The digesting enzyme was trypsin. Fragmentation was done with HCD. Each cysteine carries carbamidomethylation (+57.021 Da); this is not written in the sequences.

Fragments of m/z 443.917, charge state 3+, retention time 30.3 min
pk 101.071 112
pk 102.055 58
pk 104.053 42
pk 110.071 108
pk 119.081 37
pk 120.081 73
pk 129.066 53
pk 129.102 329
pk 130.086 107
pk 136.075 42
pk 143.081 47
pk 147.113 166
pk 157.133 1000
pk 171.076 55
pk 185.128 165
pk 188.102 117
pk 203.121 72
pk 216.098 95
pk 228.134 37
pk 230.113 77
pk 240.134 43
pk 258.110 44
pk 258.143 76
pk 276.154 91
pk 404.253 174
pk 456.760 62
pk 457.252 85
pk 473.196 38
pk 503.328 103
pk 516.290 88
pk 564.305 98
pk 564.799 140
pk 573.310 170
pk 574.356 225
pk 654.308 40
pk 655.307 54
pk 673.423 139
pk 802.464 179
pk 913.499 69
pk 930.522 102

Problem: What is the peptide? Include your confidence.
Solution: AINTQEVAVKEK, probability 0.99

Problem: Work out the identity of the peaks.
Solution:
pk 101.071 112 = imm(Q)
pk 102.055 58 = imm(E)
pk 104.053 42 = n/a
pk 110.071 108 = n/a
pk 119.081 37 = n/a
pk 120.081 73 = n/a
pk 129.066 53 = n/a
pk 129.102 329 = y1-H2O+
pk 130.086 107 = y1-NH3+
pk 136.075 42 = n/a
pk 143.081 47 = n/a
pk 147.113 166 = y1+
pk 157.133 1000 = a2+
pk 171.076 55 = n/a
pk 185.128 165 = b2+
pk 188.102 117 = int(NT-CO)
pk 203.121 72 = n/a
pk 216.098 95 = int(NT)
pk 228.134 37 = int(IN)
pk 230.113 77 = int(TQ)
pk 240.134 43 = n/a
pk 258.110 44 = int(QE)
pk 258.143 76 = y2-H2O+
pk 276.154 91 = y2+
pk 404.253 174 = y3+
pk 456.760 62 = y8-H2O++
pk 457.252 85 = y8-NH3++
pk 473.196 38 = int(NTQE)
pk 503.328 103 = n/a
pk 516.290 88 = y9++
pk 564.305 98 = y10-H2O++
pk 564.799 140 = y10-NH3++
pk 573.310 170 = y10++
pk 574.356 225 = y5+
pk 654.308 40 = n/a
pk 655.307 54 = n/a
pk 673.423 139 = y6+
pk 802.464 179 = y7+
pk 913.499 69 = y8-NH3+
pk 930.522 102 = y8+

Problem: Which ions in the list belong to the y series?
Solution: y1, y2, y3, y5, y6, y7, y8, y9 and y10.

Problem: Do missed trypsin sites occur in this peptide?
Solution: The missed-cleavage count is 1, with no cut after K10.

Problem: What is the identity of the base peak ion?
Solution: m/z 157.133 is identified as a2+, representing the first 2 residues (AI), charge 1+, minus CO.